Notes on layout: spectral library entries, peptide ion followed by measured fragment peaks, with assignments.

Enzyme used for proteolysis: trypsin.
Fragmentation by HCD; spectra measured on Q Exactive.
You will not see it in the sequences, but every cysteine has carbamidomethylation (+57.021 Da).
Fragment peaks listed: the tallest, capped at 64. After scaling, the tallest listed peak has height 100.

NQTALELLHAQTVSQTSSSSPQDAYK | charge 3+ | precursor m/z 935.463
(243.1092,100) b(2)+; (1069.4816,75) y(10)+; (721.3533,69) y(6)+; (1170.5304,60) y(11)+; (132.0771,58); (982.4473,51) y(9)+; (1385.6169,49) y(13)+; (226.0824,44) b(2)-NH3+;
(895.4193,41) y(8)+; (1281.6350,36) y(24)++; (808.3852,29) y(7)+; (790.3951,28); (397.1832,28) b(4)-H2O+; (326.1466,21) b(3)-H2O+; (789.3934,21); (1195.6021,20) y(22)++;
(381.2121,19) y(3)+; (344.1574,19) b(3)+; (905.4127,19); (651.8456,18) b(12)-H2O++; (310.1772,18) y(2)+; (1231.1248,17) y(23)++; (216.0983,17) int SQ; (1419.7662,16) b(13)+;
(447.2570,15); (1273.1327,15) y(24)-NH3++; (961.9442,14); (209.0565,14); (147.1132,13) y(1)+; (341.1482,13) int PQD; (903.4727,13) b(17)-NH3++; (528.2836,12) b(5)+;
(703.3615,12); (1219.6625,11) b(11)+; (496.2432,11) y(4)+; (1298.5897,11) y(12)+; (1320.6935,11) b(12)+; (660.8483,11) b(12)++; (702.3629,10); (701.3786,10) b(13)-H2O++;
(1401.7408,10) b(13)-H2O+; (977.5485,10); (415.1974,10) b(4)+; (299.1354,10) int SQT-H2O; (1091.5856,10) b(10)+; (961.4603,9) y(18)++; (643.3360,9); (1585.7278,9) y(15)+;
(1368.5996,9) y(13)-NH3+; (1367.6130,9) y(13)-H2O+; (645.3348,9); (380.1585,9); (1220.6504,9); (317.1465,9) int SQT; (1321.6804,9); (1139.0568,9) y(21)++;
(850.4392,9); (412.1833,8) int PQDA; (101.0718,8) imm(Q); (1222.6061,8) y(23)-NH3++; (1784.8123,8) y(17)+; (130.0867,8) y(1)-NH3+; (115.0508,8); (1074.5544,8) b(10)-NH3+
Confidence in the match: 99%